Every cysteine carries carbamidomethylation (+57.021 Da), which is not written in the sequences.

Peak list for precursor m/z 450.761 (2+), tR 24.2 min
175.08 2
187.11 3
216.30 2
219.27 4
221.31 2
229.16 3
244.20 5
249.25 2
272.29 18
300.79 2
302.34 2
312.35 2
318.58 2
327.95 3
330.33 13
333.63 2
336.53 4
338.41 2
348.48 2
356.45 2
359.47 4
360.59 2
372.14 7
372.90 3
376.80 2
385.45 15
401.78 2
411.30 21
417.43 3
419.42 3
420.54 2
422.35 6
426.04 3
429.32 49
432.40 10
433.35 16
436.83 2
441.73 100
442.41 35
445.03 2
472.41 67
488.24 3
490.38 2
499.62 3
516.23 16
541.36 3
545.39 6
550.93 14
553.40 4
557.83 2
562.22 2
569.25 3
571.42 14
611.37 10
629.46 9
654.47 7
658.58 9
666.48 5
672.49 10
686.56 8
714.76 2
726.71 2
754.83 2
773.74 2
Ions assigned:
- 385.45: y3 +PLR
- 472.41: y4 +S
- 571.42: y5 +V
- 672.49: y6 +T
- 229.16: b2 +EV
- 330.33: b3 +T
- 429.32: b4 +V
- 516.23: b5 +S
- 553.40: y5-H2O
- 654.47: y6-H2O
- 411.30: b4-H2O
- 441.73: prec-H2O(2+)
Proposed sequence: EVTVSPLR
Confidence: low
Alternative assignments: EVVTSPLR (very low)
Neutral mass: 899.507 Da

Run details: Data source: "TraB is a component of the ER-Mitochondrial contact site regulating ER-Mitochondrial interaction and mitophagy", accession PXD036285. Sample: Arabidopsis thaliana. Arabidopsis PSB-D cell culture expressing VAP27-1-GSrhino; tandem affinity purification with digitonin or Triton X-100, trypsin digestion, LC-MS/MS on LTQ Orbitrap Velos, label-free. Sample details: material: cell suspension culture; strain: PSB-D. The digestion used trypsin. Instrument = LTQ Orbitrap Velos. Fragments were measured at unit resolution, so match them within 0.5 m/z.